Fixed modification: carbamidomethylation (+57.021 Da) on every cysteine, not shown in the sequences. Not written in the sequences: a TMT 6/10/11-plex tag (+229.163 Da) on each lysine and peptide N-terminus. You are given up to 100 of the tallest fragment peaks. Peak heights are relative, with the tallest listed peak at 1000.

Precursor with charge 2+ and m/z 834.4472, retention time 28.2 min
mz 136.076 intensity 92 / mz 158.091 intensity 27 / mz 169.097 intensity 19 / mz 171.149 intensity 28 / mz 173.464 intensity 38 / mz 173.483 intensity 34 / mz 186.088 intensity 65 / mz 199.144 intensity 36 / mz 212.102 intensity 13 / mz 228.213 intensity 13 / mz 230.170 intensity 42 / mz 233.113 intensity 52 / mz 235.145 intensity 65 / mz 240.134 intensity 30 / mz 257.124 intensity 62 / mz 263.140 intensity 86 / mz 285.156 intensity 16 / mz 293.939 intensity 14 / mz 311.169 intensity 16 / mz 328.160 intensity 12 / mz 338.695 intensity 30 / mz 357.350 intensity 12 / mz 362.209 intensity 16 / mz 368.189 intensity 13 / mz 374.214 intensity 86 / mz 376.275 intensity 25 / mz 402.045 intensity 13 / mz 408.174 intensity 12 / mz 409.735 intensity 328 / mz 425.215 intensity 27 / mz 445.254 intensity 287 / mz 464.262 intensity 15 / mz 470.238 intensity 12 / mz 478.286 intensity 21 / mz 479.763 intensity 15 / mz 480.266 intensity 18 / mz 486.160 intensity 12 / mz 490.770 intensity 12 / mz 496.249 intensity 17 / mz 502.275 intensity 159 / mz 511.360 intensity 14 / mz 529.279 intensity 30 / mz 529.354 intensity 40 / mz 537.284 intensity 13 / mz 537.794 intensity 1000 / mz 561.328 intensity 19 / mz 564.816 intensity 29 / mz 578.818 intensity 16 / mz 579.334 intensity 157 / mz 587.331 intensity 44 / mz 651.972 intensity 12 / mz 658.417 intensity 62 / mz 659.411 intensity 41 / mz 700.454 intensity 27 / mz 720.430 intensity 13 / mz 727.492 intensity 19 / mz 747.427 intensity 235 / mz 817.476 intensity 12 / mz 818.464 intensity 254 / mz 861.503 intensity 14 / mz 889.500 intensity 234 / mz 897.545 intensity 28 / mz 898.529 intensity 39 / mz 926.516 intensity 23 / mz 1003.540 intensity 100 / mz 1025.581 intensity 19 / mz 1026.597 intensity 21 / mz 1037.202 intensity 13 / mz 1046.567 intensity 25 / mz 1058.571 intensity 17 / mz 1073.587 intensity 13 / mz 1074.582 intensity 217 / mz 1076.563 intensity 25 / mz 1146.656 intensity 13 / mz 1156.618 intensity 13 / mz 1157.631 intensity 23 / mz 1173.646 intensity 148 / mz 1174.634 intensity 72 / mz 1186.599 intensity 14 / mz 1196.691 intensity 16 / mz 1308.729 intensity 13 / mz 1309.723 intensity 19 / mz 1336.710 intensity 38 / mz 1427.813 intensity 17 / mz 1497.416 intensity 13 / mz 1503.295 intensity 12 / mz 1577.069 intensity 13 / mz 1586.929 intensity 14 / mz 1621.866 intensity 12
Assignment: TFTPAAANAVYVVD
Confidence: 99%
Not ruled out: n/a
Molecular formula: C74[13C]4H119N16[15N]O23
Error: +1.7 ppm
Intensity explained: 35%
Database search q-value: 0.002
Observed mass: 1666.880 Da
Stretches of unproven order: T1-F2, P4-A5, V13-D14
What each peak is: 818.46 [b6] | 747.43 [b5] | 889.50 [b7] | 1074.58 [b9] | 579.33 [b3] | 1173.65 [b10] | 1003.54 [b8] | 136.08 [immonium Y] | 257.12 [internal AAN] | 233.11 [y2] | 230.17 [intact tag] | 1336.71 [b11] | 240.13 [internal PAA] | 425.22 [internal PAAAN] | 478.29 [b2] | 561.33 [b3-18] | 496.25 [internal PAAANA] | 311.17 [internal PAAA] | 285.16 [internal NAV] | 362.21 [internal VYV] | 861.50 [a7] | 1156.62 [b10-17] | 328.16 [internal AAAN]

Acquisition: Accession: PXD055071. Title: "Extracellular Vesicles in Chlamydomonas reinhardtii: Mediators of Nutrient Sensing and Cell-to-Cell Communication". organism=Chlamydomonas reinhardtii. Conditions of this sample: material: extracellular vesicles from culture medium. Digestion was done with trypsin. Fragment spectra were generated by HCD and measured on Orbitrap Fusion.